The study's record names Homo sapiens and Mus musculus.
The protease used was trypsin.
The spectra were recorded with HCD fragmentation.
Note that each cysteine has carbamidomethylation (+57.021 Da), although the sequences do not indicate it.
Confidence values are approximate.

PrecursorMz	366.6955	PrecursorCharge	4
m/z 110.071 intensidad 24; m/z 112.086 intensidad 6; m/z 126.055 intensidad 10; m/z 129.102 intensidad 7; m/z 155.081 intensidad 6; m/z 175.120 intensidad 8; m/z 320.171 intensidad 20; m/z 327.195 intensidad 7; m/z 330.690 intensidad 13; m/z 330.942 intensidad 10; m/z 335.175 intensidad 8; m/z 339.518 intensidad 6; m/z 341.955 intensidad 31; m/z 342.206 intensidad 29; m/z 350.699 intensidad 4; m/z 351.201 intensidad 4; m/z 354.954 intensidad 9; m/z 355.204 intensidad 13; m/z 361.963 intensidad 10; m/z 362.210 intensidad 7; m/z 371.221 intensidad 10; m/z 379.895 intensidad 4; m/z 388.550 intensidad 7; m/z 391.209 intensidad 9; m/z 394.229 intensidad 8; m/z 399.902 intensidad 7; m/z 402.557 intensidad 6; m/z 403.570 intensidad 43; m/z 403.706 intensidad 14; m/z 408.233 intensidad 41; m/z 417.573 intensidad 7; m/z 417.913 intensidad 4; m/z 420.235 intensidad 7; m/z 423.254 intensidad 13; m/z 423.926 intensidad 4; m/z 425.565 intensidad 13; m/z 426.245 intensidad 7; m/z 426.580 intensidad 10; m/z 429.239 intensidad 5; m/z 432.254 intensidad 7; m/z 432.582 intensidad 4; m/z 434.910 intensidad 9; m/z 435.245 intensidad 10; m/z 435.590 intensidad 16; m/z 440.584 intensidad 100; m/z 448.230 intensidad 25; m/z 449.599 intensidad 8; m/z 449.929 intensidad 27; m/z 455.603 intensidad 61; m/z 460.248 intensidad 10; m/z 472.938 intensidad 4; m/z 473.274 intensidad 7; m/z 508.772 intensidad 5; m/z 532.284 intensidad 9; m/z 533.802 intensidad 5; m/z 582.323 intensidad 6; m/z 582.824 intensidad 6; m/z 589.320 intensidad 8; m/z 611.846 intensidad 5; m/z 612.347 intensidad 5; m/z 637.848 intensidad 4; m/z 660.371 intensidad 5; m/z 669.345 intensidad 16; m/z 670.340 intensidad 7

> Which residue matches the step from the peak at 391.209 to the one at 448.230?
Observed difference: 57.021. Matching residue: glycine (G). Residue mass: 57.021.

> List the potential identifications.
* RYAGPLHHQTQR, 99%

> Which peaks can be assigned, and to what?
175.12: y1 | 532.28: y4 | 669.35: y5 | 335.18: y5 2+ | 403.71: y6 2+ | 460.25: y7 2+ | 508.77: y8 2+ | 339.52: y8 3+ | 320.17: b2 | 391.21: b3 | 448.23: b4 | 420.24: a4 | 110.07: H immonium | 112.09: R-NH3 immonium

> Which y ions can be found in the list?
y1, y4, y5, y6, y7 and y8.

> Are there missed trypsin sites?
The peptide has 1, after R1.